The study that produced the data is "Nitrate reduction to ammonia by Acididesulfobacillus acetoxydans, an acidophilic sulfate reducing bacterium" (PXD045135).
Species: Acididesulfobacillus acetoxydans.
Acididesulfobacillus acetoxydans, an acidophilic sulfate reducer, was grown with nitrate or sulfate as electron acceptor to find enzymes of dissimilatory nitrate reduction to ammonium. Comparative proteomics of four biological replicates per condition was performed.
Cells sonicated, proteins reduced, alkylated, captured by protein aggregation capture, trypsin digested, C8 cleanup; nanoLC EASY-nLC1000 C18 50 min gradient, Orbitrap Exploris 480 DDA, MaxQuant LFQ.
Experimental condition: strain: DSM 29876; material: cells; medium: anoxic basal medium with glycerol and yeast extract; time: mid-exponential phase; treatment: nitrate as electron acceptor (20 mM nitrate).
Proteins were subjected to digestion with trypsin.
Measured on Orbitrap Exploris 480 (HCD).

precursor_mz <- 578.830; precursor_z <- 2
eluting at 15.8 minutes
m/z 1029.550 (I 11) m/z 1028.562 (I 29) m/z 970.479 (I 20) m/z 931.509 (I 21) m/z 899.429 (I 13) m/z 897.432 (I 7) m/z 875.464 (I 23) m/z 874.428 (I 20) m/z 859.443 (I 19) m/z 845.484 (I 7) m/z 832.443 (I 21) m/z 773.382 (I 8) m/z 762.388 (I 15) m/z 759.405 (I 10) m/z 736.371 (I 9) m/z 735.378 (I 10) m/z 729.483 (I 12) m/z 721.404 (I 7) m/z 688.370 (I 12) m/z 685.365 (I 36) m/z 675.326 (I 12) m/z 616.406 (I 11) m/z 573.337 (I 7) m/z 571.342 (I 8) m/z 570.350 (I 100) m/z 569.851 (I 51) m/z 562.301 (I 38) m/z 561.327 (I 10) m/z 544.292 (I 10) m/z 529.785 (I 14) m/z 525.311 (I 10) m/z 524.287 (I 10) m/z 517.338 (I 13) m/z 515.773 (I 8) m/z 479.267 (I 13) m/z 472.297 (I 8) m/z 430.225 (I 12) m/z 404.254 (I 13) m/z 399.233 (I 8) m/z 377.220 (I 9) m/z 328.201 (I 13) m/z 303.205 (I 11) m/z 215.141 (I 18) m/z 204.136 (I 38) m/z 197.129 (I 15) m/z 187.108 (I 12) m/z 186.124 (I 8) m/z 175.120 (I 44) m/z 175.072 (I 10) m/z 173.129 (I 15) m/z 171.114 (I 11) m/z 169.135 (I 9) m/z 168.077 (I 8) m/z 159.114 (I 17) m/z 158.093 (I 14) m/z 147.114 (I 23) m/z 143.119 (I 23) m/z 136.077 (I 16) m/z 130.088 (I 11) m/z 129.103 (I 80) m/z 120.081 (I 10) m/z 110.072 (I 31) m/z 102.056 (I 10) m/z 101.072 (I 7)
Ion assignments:
* 175.120 = y1 +R
* 685.365 = y6
* 832.443 = y7 +F
* 931.509 = y8 +V
* 1028.562 = y9 +P
* 472.297 = b4
* 158.093 = y1-NH3
* 399.233 = y3-NH3
* 101.072 = imm Q
* 120.081 = imm F
Proposed peptide: KPVFPGDQLR, high, 99%
Elemental formula: C53H85N15O14; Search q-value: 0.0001; Source protein: 3-hydroxyacyl-[acyl-carrier-protein] dehydratase FabZ (fabZ, A0A8S0WKZ2); Position in protein: 94-103; Taxon: Acididesulfobacillus acetoxydans; Observed mass: 1155.645 Da; Order not shown by the fragments: P5-L9
Likely co-fragmented peptide: QGNKLVLTVGK, charge 2, m/z 578.86; its peaks: y1 147.114, y2 204.136, y3 303.205, y4 404.254, y5 517.338, y6 616.406